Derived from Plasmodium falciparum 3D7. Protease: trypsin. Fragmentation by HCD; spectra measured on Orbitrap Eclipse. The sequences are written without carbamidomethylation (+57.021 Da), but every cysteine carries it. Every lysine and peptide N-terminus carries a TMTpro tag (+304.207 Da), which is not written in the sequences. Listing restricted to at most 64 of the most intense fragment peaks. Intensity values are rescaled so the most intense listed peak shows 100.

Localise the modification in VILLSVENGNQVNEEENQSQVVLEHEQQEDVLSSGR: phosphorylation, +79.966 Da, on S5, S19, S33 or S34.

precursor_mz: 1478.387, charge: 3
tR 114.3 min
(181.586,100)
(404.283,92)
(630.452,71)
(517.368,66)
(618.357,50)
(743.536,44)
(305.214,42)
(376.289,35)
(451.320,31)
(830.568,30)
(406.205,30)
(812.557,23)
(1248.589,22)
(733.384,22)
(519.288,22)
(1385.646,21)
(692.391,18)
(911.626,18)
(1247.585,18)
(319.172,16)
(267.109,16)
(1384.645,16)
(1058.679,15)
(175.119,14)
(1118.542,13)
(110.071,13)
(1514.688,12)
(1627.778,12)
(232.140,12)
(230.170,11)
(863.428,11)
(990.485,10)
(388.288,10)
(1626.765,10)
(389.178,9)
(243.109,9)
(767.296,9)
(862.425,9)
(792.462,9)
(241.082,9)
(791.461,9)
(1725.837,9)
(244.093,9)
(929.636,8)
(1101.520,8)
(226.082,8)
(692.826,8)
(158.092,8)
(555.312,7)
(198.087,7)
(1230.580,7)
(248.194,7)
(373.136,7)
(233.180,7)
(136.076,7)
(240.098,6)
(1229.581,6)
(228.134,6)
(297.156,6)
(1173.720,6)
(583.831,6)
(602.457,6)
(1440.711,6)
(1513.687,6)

Site: S19. Peptide: VILLSVENGNQVNEEENQS[Phospho]QVVLEHEQQEDVLSSGR. Checked against b5 at 830.568, b6 at 929.636 and b7 at 1058.679: S19 fits, no fit for S5. The observation of y4 at 406.205, y6 at 618.357 and y7 at 733.384 is consistent with S19 and inconsistent with S33. The observation of y4 at 406.205, y6 at 618.357 and y7 at 733.384 is consistent with S19 and inconsistent with S34.

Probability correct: 99%
Ions assigned:
110.071 → imm(H)
158.092 → y1-17
175.119 → y1
226.082 → internal-EN-18
228.134 → internal-QV
232.140 → y2
243.109 → internal-NQ
244.093 → internal-EN
267.109 → internal-EH
305.214 → tag ion
319.172 → y3
373.136 → internal-NEE
376.289 → a1
389.178 → y4-17
404.283 → b1
406.205 → y4
517.368 → b2
519.288 → y5
602.457 → a3
618.357 → y6
630.452 → b3
692.826 → y12^2+
733.384 → y7
743.536 → b4
812.557 → b5-18
830.568 → b5
862.425 → y8
863.428 → y15^2+
911.626 → b6-18
929.636 → b6
990.485 → y9
1058.679 → b7
1101.520 → y10-17
1118.542 → y10
1229.581 → y11-18
1230.580 → y11-18 iso1
1247.585 → y11
1248.589 → y11 iso1
1384.645 → y12
1385.646 → y12 iso1
1513.687 → y13
1626.765 → y14
1627.778 → y14 iso1
1725.837 → y15